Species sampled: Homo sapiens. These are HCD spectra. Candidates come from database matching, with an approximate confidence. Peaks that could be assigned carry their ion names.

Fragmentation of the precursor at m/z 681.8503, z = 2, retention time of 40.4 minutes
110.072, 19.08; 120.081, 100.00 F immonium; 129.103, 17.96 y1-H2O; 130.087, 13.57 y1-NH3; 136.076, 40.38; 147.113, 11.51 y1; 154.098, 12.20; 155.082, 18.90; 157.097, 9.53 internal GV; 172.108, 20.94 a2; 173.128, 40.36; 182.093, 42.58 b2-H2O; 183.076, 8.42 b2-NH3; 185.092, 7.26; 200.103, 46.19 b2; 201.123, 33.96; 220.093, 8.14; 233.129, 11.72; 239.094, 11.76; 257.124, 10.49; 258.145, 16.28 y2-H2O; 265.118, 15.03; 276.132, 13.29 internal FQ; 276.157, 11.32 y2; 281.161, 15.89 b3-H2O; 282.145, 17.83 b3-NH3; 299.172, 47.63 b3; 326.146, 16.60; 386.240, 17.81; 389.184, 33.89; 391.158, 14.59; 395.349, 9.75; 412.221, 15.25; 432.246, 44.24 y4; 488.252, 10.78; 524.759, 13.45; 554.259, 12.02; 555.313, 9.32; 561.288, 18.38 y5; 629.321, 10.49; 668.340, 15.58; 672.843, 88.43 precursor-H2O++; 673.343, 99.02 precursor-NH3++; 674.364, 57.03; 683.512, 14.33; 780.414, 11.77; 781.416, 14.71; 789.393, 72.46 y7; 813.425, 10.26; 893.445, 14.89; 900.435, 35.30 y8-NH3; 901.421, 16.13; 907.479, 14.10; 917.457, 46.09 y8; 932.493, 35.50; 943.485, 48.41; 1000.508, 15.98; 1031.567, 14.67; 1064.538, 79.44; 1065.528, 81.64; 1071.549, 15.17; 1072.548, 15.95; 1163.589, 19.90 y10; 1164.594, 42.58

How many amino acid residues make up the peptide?
Peptide length = 12 residues.

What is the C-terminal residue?
K, lysine.

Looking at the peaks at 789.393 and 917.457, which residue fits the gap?
Spacing 128.064 -> glutamine (Q), residue mass 128.059.

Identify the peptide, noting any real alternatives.
QAVFQDLEGVEK, probability 99%

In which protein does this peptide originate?
Oxidative stress-induced growth inhibitor 1 (OSGIN1, Q9UJX0), residues 374 to 385.

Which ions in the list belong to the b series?
b2 and b3.

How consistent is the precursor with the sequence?
The calculated m/z comes out at 681.8486, for an error of +2.5 ppm.

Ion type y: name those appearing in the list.
y1, y2, y4, y5, y7, y8 and y10.